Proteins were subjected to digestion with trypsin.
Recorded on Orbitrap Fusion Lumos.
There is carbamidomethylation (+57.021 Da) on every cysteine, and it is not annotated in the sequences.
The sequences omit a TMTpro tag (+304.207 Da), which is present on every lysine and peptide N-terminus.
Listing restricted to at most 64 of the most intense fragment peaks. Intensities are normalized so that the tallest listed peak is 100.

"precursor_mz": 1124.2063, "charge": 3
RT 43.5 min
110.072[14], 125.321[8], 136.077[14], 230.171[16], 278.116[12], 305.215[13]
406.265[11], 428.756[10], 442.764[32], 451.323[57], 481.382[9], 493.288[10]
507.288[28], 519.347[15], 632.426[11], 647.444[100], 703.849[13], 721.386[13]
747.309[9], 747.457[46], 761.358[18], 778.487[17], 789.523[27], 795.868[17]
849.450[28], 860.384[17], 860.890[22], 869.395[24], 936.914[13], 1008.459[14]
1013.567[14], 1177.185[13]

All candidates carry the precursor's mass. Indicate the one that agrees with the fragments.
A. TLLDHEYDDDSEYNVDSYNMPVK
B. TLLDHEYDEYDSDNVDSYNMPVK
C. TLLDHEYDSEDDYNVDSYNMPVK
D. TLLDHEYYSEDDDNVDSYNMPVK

A. Matches (b and y ions) = 13 for A, 10 for B, 11 for C and 10 for D.

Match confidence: 99%
Marked peaks:
y1 451.323
y3 647.444
y4 778.487
b1 406.265
b2 519.347
b3 632.426
b4 747.457
b5²⁺ 442.764
b6 1013.567
b6²⁺ 507.288
b9²⁺ 703.849
b10²⁺ 761.358
b12²⁺ 869.395
b11-H2O²⁺ 795.868
b12-H2O²⁺ 860.384
int(YN) 278.116
immonium H 110.072
immonium Y 136.077
whole tag 305.215
b12-H2O²⁺ 13C 860.890